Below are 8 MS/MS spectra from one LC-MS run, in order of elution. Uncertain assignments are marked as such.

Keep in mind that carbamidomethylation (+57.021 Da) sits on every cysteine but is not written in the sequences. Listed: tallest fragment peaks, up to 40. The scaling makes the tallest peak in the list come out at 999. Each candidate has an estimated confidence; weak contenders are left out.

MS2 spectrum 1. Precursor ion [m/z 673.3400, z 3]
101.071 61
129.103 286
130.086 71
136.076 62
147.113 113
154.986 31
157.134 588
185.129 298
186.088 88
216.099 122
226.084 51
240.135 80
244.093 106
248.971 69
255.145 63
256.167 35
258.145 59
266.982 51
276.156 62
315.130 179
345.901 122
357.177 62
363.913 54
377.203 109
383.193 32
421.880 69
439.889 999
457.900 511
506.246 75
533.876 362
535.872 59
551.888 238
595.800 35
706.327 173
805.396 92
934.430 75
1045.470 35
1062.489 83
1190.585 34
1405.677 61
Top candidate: ALANEISQKQEVAEETEK isolated at M+1 (85%)
Assignments: y1+ = 147.11, y2+ = 276.16, y3+ = 377.20, y4+ = 506.25, y6+ = 706.33, y7+ = 805.40, y8+ = 934.43, y9+ = 1062.49, y10+ = 1190.59, y10++ = 595.80, y12+ = 1405.68, b2+ = 185.13, b3+ = 256.17, y1-H2O+ = 129.10, y1-NH3+ = 130.09, y2-H2O+ = 258.15, y9-NH3+ = 1045.47, a2+ = 157.13, internal ANE = 315.13, internal NEI = 357.18, Imm-Q = 101.07

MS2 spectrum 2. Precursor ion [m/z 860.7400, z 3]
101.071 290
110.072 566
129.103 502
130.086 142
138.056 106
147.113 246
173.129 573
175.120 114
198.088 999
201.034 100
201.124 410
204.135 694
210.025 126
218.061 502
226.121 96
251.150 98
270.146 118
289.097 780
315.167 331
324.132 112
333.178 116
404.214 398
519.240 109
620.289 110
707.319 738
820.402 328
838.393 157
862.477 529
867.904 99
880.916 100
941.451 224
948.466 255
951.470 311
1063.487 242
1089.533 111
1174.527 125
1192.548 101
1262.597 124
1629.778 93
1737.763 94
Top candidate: GCALADHLLHTQ[Deamidated]AQDGAISTDAEGK (55%) / GCALADHLLHTQAQDGAISTDAEGK isolated at M+1 (35%) / GCALADHLLHTQAQ[Deamidated]DGAISTDAEGK (10%)
Assignments, taking the likeliest candidate: y1+ = 147.11, y2+ = 204.14, y3+ = 333.18, y4+ = 404.21, y5+ = 519.24, y6+ = 620.29, y7+ = 707.32, y8+ = 820.40, y10+ = 948.47, y11+ = 1063.49, y13+ = 1262.60, b2+ = 218.06, b3+ = 289.10, b8+ = 838.39, b9+ = 951.47, b17++ = 880.92, y1-H2O+ = 129.10, y1-NH3+ = 130.09, y3-H2O+ = 315.17, y12-NH3+ = 1174.53, internal IS-CO = 173.13, internal IS = 201.12, internal HL = 251.15, internal ADH = 324.13, Imm-Q = 101.07, Imm-H = 110.07

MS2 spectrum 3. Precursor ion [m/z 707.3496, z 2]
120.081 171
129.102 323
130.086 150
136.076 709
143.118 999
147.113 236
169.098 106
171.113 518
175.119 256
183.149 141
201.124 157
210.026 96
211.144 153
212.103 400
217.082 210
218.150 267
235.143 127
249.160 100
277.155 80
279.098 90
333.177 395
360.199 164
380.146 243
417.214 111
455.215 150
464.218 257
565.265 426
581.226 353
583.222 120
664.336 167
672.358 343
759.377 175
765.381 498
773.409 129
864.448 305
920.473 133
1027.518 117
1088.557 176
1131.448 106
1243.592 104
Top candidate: AVTDYVTVTMGEK (99%)
Assignments: y1+ = 147.11, y3+ = 333.18, y4+ = 464.22, y5+ = 565.27, y6+ = 664.34, y7+ = 765.38, y8+ = 864.45, y9+ = 1027.52, y11+ = 1243.59, b2+ = 171.11, y1-H2O+ = 129.10, y1-NH3+ = 130.09, a2+ = 143.12, internal VT = 201.12, internal TD = 217.08, internal DY = 279.10, internal TDY = 380.15, Imm-Y = 136.08

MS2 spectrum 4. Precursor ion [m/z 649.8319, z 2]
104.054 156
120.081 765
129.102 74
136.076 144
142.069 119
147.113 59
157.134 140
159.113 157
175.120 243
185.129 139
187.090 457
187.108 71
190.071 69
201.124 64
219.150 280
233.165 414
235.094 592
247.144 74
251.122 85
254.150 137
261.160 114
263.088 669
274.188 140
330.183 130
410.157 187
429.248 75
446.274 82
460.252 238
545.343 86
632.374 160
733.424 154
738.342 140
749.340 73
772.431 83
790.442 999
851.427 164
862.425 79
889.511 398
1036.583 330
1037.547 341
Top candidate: MMFVGTSVGTIR (99%)
Assignments: y1+ = 175.12, y4+ = 446.27, y5+ = 545.34, y6+ = 632.37, y7+ = 733.42, y8+ = 790.44, y9+ = 889.51, y10+ = 1036.58, b2+ = 263.09, b3+ = 410.16, y4-NH3+ = 429.25, y8-H2O+ = 772.43, a2+ = 235.09, internal SV-CO = 159.11, internal SV = 187.11, internal FV-CO = 219.15, internal FV = 247.14, Imm-M = 104.05, Imm-F = 120.08

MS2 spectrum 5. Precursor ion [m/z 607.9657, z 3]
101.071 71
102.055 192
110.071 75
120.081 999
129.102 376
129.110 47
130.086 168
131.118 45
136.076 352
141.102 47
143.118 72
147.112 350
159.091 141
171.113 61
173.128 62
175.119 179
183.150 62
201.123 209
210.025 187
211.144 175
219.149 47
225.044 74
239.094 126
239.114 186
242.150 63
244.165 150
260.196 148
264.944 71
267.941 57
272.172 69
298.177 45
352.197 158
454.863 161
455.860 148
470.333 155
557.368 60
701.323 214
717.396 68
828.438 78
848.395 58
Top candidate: THLYDAFEQCSPLIK (99%)
Assignments: y1+ = 147.11, y2+ = 260.20, y4+ = 470.33, y5+ = 557.37, y6+ = 717.40, b2+ = 239.11, b3+ = 352.20, b6+ = 701.32, b7+ = 848.40, y1-H2O+ = 129.10, y1-NH3+ = 130.09, internal PL-CO = 183.15, internal PL = 211.14, internal SPL = 298.18, Imm-Q = 101.07, Imm-E = 102.06, Imm-H = 110.07, Imm-F = 120.08, Imm-Y = 136.08

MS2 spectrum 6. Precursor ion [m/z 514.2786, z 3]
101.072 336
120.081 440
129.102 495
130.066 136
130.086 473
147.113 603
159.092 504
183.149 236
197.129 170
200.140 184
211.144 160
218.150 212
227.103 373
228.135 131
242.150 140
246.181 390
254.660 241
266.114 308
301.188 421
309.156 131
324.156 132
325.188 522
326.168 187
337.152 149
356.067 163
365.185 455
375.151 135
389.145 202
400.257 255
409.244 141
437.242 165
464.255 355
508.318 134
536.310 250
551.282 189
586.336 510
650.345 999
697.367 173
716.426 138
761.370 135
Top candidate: VPEPINLQWVM[Oxidation]AK (99%)
Assignments: y1+ = 147.11, y2+ = 218.15, y3+ = 365.19, y4+ = 464.26, b2+ = 197.13, b3+ = 326.17, b5+ = 536.31, b6+ = 650.35, y1-H2O+ = 129.10, y1-NH3+ = 130.09, y2-H2O+ = 200.14, y3-CH4SO+ = 301.19, y4-CH4SO+ = 400.26, y5-CH4SO+ = 586.34, y6-NH3+ = 761.37, internal PEP = 324.16, internal PIN = 325.19, internal PEPI = 437.24, internal PEPIN = 551.28, Imm-Q = 101.07, Imm-W = 159.09

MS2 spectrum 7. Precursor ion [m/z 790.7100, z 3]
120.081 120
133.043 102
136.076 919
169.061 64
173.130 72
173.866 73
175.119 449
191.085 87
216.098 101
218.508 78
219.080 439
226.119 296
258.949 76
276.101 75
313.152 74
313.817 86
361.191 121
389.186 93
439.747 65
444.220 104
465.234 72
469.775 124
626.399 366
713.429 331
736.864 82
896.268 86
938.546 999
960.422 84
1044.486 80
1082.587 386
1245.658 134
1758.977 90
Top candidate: M[Oxidation]AGIFDVNTCYGSPQSPQLIR (90%)
Assignments: y1+ = 175.12, y5+ = 626.40, y6+ = 713.43, y8+ = 938.55, y8++ = 469.78, y10+ = 1082.59, y11+ = 1245.66, b2+ = 219.08, b3+ = 276.10, b4+ = 389.19, a2+ = 191.09, a4+ = 361.19, internal NT = 216.10, internal PQ = 226.12, internal SPQ = 313.15, Imm-F = 120.08, Imm-C(cam) = 133.04, Imm-Y = 136.08

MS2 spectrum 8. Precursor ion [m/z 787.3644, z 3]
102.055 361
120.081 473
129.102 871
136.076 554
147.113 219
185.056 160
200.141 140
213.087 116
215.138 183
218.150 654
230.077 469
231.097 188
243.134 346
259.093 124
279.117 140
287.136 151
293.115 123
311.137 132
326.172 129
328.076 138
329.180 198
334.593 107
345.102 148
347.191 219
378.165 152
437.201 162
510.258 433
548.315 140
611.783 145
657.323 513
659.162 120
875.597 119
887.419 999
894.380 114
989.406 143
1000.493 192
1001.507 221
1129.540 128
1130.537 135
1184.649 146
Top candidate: DNDETKSQALEELTEFYEAK (99%)
Assignments: y1+ = 147.11, y2+ = 218.15, y3+ = 347.19, y4+ = 510.26, y5+ = 657.32, y7+ = 887.42, y8+ = 1000.49, y9+ = 1129.54, b2+ = 230.08, b3+ = 345.10, b9+ = 989.41, y1-H2O+ = 129.10, y2-H2O+ = 200.14, y3-H2O+ = 329.18, b3-NH3+ = 328.08, internal ET-H2O = 213.09, internal LT = 215.14, internal ET = 231.10, internal LE = 243.13, internal EE = 259.09, internal SQA = 287.14, internal YE = 293.12, internal FY = 311.14, internal TEF = 378.17, Imm-E = 102.06, Imm-F = 120.08, Imm-Y = 136.08, y9+ M+1 = 1130.54

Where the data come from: Derived from Homo sapiens. Sample conditions: material: ejaculated spermatozoa. The digest was prepared with trypsin. The fragments were produced by HCD.